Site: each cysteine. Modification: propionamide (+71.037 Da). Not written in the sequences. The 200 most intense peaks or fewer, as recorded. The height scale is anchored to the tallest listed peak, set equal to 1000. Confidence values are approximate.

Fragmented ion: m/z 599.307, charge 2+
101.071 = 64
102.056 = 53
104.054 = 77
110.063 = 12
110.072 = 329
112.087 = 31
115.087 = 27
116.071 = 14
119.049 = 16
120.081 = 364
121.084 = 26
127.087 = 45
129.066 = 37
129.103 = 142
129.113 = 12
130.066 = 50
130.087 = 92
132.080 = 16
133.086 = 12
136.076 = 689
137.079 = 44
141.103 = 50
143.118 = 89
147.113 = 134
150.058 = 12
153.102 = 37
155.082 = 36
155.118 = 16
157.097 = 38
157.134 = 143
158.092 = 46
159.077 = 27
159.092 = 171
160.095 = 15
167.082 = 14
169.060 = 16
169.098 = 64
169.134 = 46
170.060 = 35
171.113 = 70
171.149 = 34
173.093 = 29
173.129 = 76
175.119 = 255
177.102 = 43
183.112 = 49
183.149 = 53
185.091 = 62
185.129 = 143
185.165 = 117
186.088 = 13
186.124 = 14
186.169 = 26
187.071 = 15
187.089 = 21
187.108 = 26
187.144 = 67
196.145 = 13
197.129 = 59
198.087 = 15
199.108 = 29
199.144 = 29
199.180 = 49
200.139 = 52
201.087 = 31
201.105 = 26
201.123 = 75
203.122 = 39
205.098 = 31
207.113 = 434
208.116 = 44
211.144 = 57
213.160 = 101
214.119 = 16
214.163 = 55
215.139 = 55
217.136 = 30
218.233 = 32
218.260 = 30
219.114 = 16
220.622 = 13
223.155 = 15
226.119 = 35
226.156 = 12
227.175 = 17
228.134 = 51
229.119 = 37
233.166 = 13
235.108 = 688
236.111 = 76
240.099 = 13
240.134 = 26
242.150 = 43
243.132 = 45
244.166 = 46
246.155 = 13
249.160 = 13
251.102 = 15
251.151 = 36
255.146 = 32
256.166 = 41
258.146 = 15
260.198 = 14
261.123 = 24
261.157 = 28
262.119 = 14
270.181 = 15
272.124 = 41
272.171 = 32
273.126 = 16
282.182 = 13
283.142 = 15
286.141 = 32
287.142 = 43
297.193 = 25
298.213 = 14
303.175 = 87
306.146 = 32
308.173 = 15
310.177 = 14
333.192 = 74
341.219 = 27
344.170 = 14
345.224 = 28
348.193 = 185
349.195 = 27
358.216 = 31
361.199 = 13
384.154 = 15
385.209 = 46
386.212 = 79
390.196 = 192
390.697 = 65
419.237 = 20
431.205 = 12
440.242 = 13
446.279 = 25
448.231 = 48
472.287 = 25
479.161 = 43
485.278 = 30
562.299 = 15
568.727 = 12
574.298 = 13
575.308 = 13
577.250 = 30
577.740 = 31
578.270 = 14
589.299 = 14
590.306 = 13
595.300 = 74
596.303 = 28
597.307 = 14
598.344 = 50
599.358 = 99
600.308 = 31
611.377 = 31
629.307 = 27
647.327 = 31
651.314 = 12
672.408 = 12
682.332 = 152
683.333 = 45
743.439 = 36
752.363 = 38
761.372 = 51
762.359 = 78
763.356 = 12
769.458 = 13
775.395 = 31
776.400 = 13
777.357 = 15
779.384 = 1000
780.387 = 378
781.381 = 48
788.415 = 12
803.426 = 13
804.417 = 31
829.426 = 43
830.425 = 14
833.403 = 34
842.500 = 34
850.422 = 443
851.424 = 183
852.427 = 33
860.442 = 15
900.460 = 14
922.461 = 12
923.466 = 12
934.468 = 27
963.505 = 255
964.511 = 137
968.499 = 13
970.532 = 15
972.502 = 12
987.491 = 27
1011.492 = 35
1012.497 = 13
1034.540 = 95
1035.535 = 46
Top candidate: YAIAPSFSWR
ID confidence: very high
Modifications: none
Molecular formula: C58H80N14O14
Matched intensity: 57%
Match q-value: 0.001
Measured neutral mass: 1196.599 Da
Labelled peaks: 175.119 = y1; 361.199 = y2; 448.231 = y3; 595.300 = y4; 682.332 = y5; 779.384 = y6; 390.196 = y6^2; 850.422 = y7; 963.505 = y8; 1034.540 = y9; 235.108 = b2; 348.193 = b3; 158.092 = y1-NH3; 344.170 = y2-NH3; 431.205 = y3-NH3; 578.270 = y4-NH3; 761.372 = y6-H2O; 762.359 = y6-NH3; 833.403 = y7-NH3; 207.113 = a2; 141.103 = AP-CO internal; 157.097 = PS-CO internal; 157.134 = AI-CO internal; 167.082 = PS-H2O internal; 169.098 = AP internal; 185.091 = PS internal; 185.129 = AI internal; 256.166 = AIA internal; 282.182 = IAP internal; 112.087 = imm. R-NH3; 120.081 = imm. F; 129.113 = imm. R; 136.076 = imm. Y; 159.092 = imm. W; 121.084 = imm. F+i; 137.079 = imm. Y+i; 160.095 = imm. W+i; 208.116 = a2+i; 236.111 = b2+i; 349.195 = b3+i; 390.697 = y6^2+i; 596.303 = y4+i; 597.307 = y4+2i; 683.333 = y5+i; 763.356 = y6-NH3+i; 780.387 = y6+i; 851.424 = y7+i; 852.427 = y7+2i; 964.511 = y8+i; 1035.535 = y9+i

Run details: The protein sample was treated with trypsin for digestion. Spectra were acquired on Q Exactive.